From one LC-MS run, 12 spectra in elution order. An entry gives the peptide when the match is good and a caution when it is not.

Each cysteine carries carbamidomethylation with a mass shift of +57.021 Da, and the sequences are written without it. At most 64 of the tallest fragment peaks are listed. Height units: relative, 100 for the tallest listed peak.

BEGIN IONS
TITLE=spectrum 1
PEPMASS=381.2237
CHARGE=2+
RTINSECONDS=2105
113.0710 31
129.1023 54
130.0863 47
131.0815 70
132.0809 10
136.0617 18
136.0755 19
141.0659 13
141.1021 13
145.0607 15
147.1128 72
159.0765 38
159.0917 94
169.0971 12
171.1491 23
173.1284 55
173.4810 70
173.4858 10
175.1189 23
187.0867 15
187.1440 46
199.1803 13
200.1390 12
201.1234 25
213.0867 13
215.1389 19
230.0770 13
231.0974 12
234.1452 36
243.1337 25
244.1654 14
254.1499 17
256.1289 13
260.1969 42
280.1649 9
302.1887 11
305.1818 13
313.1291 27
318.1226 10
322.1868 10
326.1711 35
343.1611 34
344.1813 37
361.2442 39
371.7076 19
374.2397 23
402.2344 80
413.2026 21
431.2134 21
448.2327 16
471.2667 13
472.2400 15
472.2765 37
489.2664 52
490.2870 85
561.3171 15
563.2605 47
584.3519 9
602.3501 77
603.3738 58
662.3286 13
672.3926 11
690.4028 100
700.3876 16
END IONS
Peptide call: ASIETIK
Match probability: 99%
Identified fragments: 690.40 [y6] | 490.29 [y4] | 147.11 [y1] | 131.08 [a2] | 603.37 [y5] | 129.10 [y1-18] | 130.09 [y1-17] | 260.20 [y2] | 361.24 [y3] | 159.08 [b2] | 472.28 [y4-18] | 344.18 [int(IET)] | 326.17 [int(IET-18)] | 431.21 [int(SIET)] | 254.15 [b3-18] | 244.17 [a3] | 141.07 [b2-18] | 302.19 [y5(2+)] | 672.39 [y6-18]

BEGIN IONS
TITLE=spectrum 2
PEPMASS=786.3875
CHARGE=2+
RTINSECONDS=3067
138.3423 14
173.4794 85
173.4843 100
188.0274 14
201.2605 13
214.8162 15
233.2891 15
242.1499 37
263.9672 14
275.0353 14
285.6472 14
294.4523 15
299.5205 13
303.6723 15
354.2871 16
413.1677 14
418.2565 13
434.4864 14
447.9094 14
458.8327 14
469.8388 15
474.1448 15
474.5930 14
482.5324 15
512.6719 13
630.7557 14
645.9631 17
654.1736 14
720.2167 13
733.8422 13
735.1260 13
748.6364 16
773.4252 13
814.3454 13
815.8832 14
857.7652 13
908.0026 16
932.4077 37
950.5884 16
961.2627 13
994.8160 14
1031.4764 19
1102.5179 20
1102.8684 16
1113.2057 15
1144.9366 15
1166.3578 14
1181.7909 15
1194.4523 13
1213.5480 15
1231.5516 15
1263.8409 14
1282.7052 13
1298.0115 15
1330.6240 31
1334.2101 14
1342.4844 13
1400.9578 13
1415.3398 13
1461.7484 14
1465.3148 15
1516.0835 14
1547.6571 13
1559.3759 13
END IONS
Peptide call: LQVEAVADEQQEGR
Match probability: 90%
Identified fragments: 242.15 [b2] | 932.41 [y8] | 1330.62 [y12] | 1102.52 [y10] | 1031.48 [y9] | 1213.55 [y11-18] | 1231.55 [y11]

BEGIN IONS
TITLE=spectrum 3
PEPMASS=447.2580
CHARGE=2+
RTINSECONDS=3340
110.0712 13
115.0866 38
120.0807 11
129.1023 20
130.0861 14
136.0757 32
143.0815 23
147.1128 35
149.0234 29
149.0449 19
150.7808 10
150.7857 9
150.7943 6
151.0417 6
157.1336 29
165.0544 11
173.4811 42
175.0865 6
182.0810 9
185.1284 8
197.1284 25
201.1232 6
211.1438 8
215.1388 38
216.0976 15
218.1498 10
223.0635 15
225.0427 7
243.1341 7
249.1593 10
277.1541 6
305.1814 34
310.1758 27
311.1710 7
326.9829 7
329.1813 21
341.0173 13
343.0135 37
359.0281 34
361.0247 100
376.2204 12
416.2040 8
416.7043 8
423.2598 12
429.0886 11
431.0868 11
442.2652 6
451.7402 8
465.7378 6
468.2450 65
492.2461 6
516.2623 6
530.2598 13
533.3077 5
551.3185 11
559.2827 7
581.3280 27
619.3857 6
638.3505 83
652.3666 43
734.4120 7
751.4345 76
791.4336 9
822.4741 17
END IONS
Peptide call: AALSQLYK
Match probability: 99%
Identified fragments: 638.35 [y5] | 751.43 [y6] | 115.09 [a2] | 147.11 [y1] | 136.08 [imm. Y] | 310.18 [y2] | 143.08 [b2] | 329.18 [int(LSQ)] | 129.10 [y1-18] | 822.47 [y7] | 130.09 [y1-17] | 376.22 [y6(2+)] | 423.26 [y3] | 551.32 [y4] | 734.41 [y6-17] | 311.17 [int(LSQ-18)] | 442.27 [int(LSQL)] | 492.25 [int(SQLY)] | 533.31 [y4-18]
Likely interfering peptide: ELALYSAK, charge 2, m/z 447.75; its peaks: 218.15 [y2] | 243.13 [b2] | 305.18 [y3] | 468.25 [y4] | 581.33 [y5] | 652.37 [y6]

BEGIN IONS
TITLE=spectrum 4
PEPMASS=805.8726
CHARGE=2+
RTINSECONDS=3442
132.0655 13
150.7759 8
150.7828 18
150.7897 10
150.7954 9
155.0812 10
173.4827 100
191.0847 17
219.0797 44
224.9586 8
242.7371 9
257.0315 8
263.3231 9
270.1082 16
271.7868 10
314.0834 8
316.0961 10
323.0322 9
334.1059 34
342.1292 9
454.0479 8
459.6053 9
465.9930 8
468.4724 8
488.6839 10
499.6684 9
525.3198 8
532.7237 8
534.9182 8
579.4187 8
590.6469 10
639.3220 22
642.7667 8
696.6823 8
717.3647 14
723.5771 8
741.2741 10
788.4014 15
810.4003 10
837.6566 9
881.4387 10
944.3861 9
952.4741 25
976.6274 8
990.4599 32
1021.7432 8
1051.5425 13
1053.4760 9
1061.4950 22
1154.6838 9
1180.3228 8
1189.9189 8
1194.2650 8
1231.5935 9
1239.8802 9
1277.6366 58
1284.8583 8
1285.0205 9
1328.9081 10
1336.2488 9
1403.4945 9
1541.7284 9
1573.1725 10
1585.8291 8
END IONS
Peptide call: M[+15.9949]ADPEVAASATEFQK
Match probability: 90%
Identified fragments: 1277.64 [y12] | 219.08 [b2] | 334.11 [b3] | 952.47 [y9] | 639.32 [y12(2+)] | 191.08 [a2] | 270.11 [b3-64] | 1051.54 [y10] | 316.10 [b3-18] | 810.40 [y7] | 881.44 [y8] | 155.08 [b2-64] | 342.13 [int(DPE)]

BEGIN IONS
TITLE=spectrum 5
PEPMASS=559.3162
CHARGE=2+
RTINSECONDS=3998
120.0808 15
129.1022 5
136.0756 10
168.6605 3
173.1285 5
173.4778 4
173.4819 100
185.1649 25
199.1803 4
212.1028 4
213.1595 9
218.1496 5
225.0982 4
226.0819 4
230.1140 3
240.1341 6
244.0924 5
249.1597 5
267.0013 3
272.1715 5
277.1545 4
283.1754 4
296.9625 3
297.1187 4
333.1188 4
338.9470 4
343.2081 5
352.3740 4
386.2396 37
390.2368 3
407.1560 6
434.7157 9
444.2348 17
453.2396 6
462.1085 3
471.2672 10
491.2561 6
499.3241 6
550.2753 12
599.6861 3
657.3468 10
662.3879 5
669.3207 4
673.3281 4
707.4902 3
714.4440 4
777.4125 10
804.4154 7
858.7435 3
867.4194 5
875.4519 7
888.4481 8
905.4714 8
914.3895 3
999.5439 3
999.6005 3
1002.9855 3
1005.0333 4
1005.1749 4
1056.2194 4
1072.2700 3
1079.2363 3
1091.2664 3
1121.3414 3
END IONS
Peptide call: VLQDYIPAAK
Match probability: 99%
Identified fragments: 386.24 [y4] | 185.16 [a2] | 444.23 [y8-18(2+)] | 777.41 [y7] | 136.08 [imm. Y] | 213.16 [b2] | 905.47 [y8] | 888.45 [y8-17] | 453.24 [y8(2+)] | 499.32 [y5] | 407.16 [int(QDY)] | 240.13 [int(PAA)] | 662.39 [y6] | 218.15 [y2] | 129.10 [y1-18]

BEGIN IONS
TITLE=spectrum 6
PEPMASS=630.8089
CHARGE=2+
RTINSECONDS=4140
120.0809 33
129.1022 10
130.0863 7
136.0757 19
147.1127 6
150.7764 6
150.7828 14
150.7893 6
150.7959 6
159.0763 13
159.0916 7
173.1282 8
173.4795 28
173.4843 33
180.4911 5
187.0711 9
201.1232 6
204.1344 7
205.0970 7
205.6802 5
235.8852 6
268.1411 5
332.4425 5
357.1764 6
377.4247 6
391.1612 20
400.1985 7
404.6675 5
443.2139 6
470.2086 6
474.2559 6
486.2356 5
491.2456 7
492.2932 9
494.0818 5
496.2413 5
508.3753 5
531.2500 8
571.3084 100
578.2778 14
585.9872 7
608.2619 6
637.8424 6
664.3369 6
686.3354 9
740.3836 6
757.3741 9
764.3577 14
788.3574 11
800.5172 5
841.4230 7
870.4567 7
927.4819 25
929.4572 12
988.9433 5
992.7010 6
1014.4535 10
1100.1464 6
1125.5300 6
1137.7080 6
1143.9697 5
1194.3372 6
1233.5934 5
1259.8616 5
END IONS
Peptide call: DAFGLADPPTEK
Match probability: 99%
Identified fragments: 571.31 [y5] | 120.08 [imm. F] | 927.48 [y9] | 391.16 [b4] | 159.08 [a2] | 129.10 [y1-18] | 757.37 [y7] | 686.34 [y6] | 187.07 [b2] | 130.09 [y1-17] | 870.46 [y8] | 474.26 [y4] | 357.18 [int(GLAD)] | 147.11 [y1] | 486.24 [b5-18]
Likely interfering peptide: VHYETTGPEIWSATDGK, charge 3, m/z 630.97; its peaks: 204.13 [y2] | 400.20 [b3] | 491.25 [y5] | 578.28 [y6] | 764.36 [y7] | 788.36 [b7] | 1014.45 [b9]

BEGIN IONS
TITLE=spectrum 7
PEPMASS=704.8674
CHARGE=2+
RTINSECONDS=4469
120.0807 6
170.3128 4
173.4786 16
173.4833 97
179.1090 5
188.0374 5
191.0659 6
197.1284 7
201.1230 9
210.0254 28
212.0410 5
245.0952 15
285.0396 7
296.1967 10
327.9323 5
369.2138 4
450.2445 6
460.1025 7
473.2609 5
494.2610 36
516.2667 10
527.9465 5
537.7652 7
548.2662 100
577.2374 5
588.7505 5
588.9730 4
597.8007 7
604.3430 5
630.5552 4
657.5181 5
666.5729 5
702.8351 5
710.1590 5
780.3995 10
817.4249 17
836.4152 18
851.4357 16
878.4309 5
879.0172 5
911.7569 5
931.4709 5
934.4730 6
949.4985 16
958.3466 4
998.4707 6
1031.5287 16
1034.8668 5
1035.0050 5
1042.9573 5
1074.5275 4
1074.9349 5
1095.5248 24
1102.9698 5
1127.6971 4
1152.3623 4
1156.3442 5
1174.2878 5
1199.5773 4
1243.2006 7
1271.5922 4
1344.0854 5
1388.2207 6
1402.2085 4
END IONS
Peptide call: LTVPM[+15.9949]ASNALGYR
Match probability: 90%
Identified fragments: 548.27 [y10(2+)] | 1095.52 [y10] | 851.44 [y8] | 1031.53 [y10-64] | 296.20 [b3-18] | 780.40 [y7] | 516.27 [y10-64(2+)] | 597.80 [y11(2+)] | 197.13 [b2-18] | 998.47 [y9] | 934.47 [y9-64]

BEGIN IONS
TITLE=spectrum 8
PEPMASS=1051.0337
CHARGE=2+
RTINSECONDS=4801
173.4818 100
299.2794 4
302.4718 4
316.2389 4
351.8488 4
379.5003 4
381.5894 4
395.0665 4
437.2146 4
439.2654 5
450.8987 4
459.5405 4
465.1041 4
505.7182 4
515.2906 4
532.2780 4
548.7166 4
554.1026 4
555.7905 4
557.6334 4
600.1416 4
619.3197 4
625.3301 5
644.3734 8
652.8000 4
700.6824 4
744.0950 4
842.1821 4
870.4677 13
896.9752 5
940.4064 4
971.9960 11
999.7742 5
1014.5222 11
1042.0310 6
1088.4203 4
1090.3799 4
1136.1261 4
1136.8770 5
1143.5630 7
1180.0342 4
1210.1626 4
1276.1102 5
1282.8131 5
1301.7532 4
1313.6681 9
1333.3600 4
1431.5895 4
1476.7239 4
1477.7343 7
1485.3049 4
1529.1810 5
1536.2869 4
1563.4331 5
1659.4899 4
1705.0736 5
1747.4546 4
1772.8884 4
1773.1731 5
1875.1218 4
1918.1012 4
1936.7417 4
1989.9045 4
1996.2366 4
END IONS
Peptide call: GTPAGAGLYGLEGSPEPTATVR
Match probability: 90%
Identified fragments: 870.47 [y8] | 972.00 [y20(2+)] | 1014.52 [y10] | 1313.67 [y13] | 644.37 [y6] | 1143.56 [y11] | 1477.73 [y14 M+1] | 1042.03 [prec-18(2+)] | 625.33 [b8] | 437.21 [b6-18] | 1476.72 [y14]

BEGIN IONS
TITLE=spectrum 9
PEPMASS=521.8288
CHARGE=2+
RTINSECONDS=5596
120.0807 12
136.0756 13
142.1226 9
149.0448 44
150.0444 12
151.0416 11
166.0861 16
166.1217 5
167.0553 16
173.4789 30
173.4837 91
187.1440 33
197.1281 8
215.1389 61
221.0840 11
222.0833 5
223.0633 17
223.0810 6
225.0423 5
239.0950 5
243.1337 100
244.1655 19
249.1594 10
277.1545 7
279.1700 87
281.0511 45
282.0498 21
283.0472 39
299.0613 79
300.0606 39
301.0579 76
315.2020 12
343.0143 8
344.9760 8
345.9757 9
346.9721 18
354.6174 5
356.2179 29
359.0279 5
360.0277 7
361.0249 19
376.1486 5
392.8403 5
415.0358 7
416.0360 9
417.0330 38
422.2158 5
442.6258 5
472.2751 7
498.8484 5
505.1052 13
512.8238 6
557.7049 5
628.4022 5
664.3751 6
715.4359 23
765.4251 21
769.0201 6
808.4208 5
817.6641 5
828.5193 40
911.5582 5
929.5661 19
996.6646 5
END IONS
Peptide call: ITLSSLIAPK
Match probability: 99%
Identified fragments: 215.14 [b2] | 828.52 [y8] | 187.14 [a2] | 715.44 [y7] | 929.57 [y9] | 244.17 [y2] | 315.20 [y3] | 197.13 [b2-18] | 512.82 [prec-18(2+)] | 628.40 [y6] | 911.56 [y9-18]

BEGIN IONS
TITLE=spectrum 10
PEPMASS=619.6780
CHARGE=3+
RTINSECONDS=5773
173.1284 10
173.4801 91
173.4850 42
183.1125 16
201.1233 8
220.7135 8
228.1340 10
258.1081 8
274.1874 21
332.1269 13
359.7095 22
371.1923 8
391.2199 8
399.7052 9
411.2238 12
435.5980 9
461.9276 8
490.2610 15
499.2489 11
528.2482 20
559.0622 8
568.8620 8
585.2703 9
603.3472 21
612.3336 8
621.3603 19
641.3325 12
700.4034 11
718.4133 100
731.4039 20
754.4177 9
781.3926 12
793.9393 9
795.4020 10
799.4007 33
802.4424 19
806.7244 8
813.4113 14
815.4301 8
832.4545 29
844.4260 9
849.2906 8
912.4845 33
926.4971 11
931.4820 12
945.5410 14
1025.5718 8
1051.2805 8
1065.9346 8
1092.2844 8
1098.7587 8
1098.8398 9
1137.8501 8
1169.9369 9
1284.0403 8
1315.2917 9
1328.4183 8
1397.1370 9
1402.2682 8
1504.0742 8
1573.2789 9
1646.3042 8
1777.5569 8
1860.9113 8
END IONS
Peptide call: VTAPM[+15.9949]SPVLLNPPLTYK
Match probability: 90%
Identified fragments: 718.41 [y6] | 912.48 [b9] | 799.40 [b8] | 832.45 [y7] | 359.71 [y6(2+)] | 603.35 [y5-18] | 528.25 [int(PM[+15.9949]SPV)] | 621.36 [y5] | 183.11 [b2-18] | 945.54 [y8] | 332.13 [int(PM[+15.9949]S)] | 411.22 [y3] | 641.33 [int(PM[+15.9949]SPVL)] | 781.39 [b8-18] | 700.40 [y6-18] | 173.13 [a2] | 585.27 [b6-18] | 815.43 [y7-17] | 201.12 [b2] | 1025.57 [b10]

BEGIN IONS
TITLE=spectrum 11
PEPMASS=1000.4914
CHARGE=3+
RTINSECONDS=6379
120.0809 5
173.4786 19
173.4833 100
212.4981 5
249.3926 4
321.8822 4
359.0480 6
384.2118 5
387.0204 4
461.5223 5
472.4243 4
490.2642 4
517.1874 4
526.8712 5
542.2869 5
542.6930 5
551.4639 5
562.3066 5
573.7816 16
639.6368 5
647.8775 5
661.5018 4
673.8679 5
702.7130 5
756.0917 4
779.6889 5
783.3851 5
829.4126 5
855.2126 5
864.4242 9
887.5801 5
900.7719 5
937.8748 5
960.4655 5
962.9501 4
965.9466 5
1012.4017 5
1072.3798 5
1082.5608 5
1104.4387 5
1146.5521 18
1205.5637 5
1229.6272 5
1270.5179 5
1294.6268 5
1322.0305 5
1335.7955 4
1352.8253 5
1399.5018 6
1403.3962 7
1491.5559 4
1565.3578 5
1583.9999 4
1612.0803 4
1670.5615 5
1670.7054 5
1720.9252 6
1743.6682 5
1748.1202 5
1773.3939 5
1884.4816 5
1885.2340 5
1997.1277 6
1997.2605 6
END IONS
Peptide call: ASGDDAFANYKPTIAALFPGQGAQSVGM[+15.9949]AK
Match probability: 60%
Identified fragments: 1146.55 [y12] | 573.78 [y12(2+)] | 864.42 [y9] | 1012.40 [b10] | 120.08 [imm. F] | 1082.56 [y12-64] | 1229.63 [y13-64] | 517.19 [b6]

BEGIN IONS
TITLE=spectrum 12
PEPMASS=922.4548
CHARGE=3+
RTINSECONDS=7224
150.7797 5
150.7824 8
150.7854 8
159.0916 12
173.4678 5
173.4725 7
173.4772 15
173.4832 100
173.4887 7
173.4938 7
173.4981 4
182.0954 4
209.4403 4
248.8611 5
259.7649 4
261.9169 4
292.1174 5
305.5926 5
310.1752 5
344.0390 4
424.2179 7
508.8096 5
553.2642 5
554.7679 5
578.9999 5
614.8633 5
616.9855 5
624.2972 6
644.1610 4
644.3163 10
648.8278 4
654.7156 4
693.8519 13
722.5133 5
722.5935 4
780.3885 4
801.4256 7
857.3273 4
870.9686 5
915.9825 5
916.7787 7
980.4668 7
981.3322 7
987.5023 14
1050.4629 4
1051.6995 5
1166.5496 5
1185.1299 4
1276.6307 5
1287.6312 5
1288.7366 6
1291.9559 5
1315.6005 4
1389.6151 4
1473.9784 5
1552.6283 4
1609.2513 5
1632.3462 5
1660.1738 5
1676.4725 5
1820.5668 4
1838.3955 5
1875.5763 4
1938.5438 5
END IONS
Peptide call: RPEYIAAWWNVVNWEQVAENYK
Match probability: 90%
Identified fragments: 987.50 [b8] | 693.85 [b11(2+)] | 159.09 [imm. W] | 644.32 [b10(2+)] | 801.43 [b7] | 916.78 [prec-17(3+)] | 980.47 [y8] | 424.22 [y3] | 624.30 [y5] | 1166.55 [y9] | 310.18 [y2] | 553.26 [y4] | 1287.63 [b10]

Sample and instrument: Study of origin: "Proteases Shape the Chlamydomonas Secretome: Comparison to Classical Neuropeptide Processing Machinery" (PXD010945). Species: Chlamydomonas reinhardtii. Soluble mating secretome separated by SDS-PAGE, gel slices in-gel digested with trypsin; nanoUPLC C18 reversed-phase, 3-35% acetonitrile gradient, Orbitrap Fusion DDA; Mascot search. Sample details: material: soluble secretome of mating gametes; extract: SDS-PAGE gel slice, tryptic digest. Proteins were cut into peptides with trypsin. The mass spectrometer used was Orbitrap Fusion, with HCD as the fragmentation method.